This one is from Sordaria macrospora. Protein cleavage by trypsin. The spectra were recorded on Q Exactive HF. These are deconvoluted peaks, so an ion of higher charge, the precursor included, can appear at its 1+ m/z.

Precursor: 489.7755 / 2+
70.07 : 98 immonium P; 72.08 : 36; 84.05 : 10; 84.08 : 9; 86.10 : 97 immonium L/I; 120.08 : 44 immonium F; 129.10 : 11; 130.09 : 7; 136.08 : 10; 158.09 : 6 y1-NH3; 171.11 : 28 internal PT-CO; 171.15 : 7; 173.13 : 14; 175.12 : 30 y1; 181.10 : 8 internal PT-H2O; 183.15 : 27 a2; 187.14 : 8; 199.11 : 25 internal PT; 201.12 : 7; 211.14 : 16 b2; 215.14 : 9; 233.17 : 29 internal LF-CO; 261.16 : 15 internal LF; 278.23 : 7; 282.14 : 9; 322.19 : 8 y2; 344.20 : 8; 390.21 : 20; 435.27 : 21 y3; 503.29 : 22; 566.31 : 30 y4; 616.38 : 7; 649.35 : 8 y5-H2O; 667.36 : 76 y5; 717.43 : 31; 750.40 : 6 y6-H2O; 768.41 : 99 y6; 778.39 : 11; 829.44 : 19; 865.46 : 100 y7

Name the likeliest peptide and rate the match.
  LPTTMLFR, 99%

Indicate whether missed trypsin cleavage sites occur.
No.

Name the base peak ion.
m/z 865.46: y7, the last 7 residues (PTTMLFR), charge 1+.